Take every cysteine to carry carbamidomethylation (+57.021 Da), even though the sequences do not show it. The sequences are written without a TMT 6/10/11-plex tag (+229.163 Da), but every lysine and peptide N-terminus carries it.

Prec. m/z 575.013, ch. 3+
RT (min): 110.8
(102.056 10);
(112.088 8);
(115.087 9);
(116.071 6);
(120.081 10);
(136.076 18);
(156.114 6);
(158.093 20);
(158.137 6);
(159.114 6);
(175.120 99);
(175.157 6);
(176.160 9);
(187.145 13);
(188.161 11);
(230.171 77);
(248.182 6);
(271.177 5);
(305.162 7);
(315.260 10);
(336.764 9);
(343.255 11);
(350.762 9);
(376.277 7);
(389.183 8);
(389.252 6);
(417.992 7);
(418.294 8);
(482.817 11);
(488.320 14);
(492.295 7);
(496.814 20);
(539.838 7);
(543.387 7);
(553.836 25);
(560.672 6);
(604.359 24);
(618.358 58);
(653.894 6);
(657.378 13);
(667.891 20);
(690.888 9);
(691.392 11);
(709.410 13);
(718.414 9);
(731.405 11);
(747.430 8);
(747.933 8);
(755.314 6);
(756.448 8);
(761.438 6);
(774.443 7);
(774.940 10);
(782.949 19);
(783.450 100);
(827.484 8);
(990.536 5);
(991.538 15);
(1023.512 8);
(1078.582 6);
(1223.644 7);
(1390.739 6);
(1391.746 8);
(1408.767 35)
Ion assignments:
175.120,y1
230.171,intact tag
618.358,b6 2+
553.836,b5 2+
158.093,y1-NH3
496.814,b4 2+
667.891,b7 2+
136.076,immonium Y
488.320,y4
709.410,b8-H2O 2+
691.392,y9 2+ isotope
731.405,y6
343.255,b1
102.056,immonium E
315.260,a1
690.888,y9 2+
718.414,b8 2+
350.762,b2 2+
112.088,immonium R-NH3
1023.512,y8
389.252,y3
271.177,y2-NH3
Best match: LKYENEVTLR
Estimated probability: 99%
Modifications: only the fixed ones
Elemental formula: C72[13C]8H133N17[15N]2O22
Calculated monoisotopic mass: 1722.0082 Da
Explained intensity: 50%
Backbone bonds with an ion: 8 of 9
From protein: Keratin, type I cytoskeletal 10 (Krt10, P02535)
Protein positions: 234-243
Species: Mus musculus
Observed mass: 1722.017 Da
Order not shown by the fragments: Y3-E4

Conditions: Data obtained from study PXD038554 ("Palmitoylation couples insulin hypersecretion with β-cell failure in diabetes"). Organism(s): Mus musculus. The sample: material: pancreatic islets; extract: acyl-RAC palmitoylated protein enrichment. Proteolysis: trypsin. Source instrument: Q Exactive HF.